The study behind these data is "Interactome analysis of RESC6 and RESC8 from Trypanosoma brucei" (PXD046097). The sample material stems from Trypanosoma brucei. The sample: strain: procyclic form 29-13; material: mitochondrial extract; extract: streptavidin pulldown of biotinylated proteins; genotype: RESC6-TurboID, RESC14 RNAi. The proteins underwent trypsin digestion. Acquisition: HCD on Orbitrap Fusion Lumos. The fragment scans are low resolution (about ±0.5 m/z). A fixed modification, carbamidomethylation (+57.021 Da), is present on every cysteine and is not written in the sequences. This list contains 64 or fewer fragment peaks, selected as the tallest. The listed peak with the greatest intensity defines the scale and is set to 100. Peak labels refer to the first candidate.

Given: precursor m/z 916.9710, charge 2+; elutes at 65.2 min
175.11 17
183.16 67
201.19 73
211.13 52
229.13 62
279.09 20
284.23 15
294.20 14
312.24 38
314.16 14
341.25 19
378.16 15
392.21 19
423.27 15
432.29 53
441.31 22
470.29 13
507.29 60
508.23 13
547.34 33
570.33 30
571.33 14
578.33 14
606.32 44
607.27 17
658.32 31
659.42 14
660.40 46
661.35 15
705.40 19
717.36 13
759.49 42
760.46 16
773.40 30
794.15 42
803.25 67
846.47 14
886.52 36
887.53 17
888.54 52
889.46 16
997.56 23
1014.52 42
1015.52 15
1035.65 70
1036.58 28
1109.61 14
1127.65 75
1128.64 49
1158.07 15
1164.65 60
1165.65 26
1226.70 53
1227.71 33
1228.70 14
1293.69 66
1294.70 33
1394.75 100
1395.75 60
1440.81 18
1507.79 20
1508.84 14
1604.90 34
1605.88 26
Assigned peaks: 1394.75 is y12 | 201.19 is a2 | 1035.65 is y9 | 803.25 is y14^2 | 1293.69 is y11 | 229.13 is b2 | 1395.75 is y12 isotope | 1164.65 is y10 | 432.29 is y4 | 211.13 is b2-H2O | 888.54 is y8 | 660.40 is y6 | 759.49 is y7 | 1604.90 is y14 | 547.34 is y5 | 1294.70 is y11 isotope | 1036.58 is y9 isotope | 1605.88 is y14 isotope | 1165.65 is y10 isotope | 1507.79 is y13 | 175.11 is y1 | 889.46 is y8 isotope | 760.46 is y7 isotope | 661.35 is y6 isotope | 314.16 is y3-NH3 | 1508.84 is y13 isotope
Shortlist:
- EVPLTEEFEVIDTGVR - 99%
Modified residues: none
Calculated monoisotopic mass: 1831.9204 Da
Bond coverage: 12 of 15
Order taken from the database: E1-V2, T13-V15